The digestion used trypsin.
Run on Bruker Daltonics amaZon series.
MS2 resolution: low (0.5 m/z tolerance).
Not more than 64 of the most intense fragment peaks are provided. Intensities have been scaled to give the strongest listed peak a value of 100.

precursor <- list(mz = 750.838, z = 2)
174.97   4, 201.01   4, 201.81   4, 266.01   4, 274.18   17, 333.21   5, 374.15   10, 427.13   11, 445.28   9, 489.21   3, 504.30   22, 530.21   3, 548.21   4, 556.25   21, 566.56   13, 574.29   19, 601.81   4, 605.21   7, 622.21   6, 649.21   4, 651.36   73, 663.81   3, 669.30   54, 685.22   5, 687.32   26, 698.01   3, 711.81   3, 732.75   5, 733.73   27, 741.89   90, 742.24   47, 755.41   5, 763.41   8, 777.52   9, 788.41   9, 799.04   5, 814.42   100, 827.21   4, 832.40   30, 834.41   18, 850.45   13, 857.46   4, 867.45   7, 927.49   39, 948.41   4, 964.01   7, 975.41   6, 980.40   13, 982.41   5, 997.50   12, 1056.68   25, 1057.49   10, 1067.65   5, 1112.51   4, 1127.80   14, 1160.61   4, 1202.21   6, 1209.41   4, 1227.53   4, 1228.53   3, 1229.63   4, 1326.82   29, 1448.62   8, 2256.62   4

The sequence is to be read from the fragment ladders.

Precursor m/z 750.838 at 2+ works out to 1499.661 Da neutral mass.

We read the y series from the C-terminus, starting from water plus a proton (19.018):
y2 274.18: +255.16 = a gap, perhaps R + V
y4 504.30: +230.12 = a gap, perhaps D + D, or E + T, or M + V
y5 651.36: +147.06 = F
y6 814.42: +163.06 = Y
y7 927.49: +113.07 = L/I
y8 1056.68: +129.19 = E
Intact peptide (MH+) less the final y ion: 443.99 = a gap (residues unknown)

b ions, from the N-terminus, starting at a proton (1.007):
b 374.15: +373.14 = a gap (residues unknown)
b 445.28: +71.13 = A
b 574.29: +129.01 = E
b 687.32: +113.03 = L/I
b 850.45: +163.13 = Y
b 997.50: +147.05 = F
b 1112.51: +115.01 = D
b 1227.53: +115.02 = D
b 1326.82: +99.29 = V
How far from the last b ion to MH+ minus water? 155.84 = R

Sequence with mass gaps: <373.14>AELYFDDVR. Each L may be isoleucine.

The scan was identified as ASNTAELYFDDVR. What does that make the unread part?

The gap of 373.14 is ASNT, calculated 373.160.
Whole peptide: calculated 1499.689 Da, measured 1499.661.

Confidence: high, 99%
Interpreted peaks:
- 274.18: y_2
- 504.30: y_4
- 651.36: y_5
- 814.42: y_6
- 927.49: y_7
- 1056.68: y_8
- 374.15: b_4
- 445.28: b_5
- 574.29: b_6
- 687.32: b_7
- 850.45: b_8
- 997.50: b_9
- 1112.51: b_10
- 1227.53: b_11
- 1326.82: b_12
- 427.13: b_5-H2O
- 556.25: b_6-H2O
- 669.30: b_7-H2O
- 832.40: b_8-H2O
- 980.40: b_9-NH3
- 1209.41: b_11-H2O
- 741.89: precursor-H2O 2+
- 1057.49: y_8 iso1